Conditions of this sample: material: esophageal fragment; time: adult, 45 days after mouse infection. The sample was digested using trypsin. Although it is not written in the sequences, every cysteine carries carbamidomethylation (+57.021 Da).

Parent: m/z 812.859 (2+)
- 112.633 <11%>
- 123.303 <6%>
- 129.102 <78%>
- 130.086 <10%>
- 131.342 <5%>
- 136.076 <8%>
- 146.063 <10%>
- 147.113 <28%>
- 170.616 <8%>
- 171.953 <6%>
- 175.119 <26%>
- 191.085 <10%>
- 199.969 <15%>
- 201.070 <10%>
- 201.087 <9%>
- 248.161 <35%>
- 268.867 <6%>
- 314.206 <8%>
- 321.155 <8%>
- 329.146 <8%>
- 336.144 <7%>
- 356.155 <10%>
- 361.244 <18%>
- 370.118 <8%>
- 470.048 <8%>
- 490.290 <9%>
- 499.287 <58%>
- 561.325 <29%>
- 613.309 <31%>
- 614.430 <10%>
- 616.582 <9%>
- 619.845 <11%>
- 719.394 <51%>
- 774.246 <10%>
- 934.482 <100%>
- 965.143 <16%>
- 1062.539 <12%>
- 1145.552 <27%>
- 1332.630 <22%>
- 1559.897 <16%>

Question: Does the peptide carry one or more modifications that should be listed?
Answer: No modification to report.

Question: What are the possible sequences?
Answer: MSDDNQSQSAAEITK (0.99)

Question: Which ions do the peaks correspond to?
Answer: 934.48 [y9]; 129.10 [y1-H2O]; 719.39 [y7]; 248.16 [y2]; 561.33 [y5]; 147.11 [y1]; 361.24 [y3]; 1062.54 [y10]; 130.09 [y1-NH3]; 201.07 [b2-H2O]; 191.09 [a2]; 490.29 [y4]; 201.09 [int(AE)]

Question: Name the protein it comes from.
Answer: Dymeclin (A0A3Q0KI24), residues 576 to 590.

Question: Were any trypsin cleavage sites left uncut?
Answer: It has none.

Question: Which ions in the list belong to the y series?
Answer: y1, y2, y3, y4, y5, y7, y9 and y10.

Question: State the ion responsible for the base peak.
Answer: m/z 934.482 is labelled y9, which refers to the last 9 residues (SQSAAEITK), charge 1+.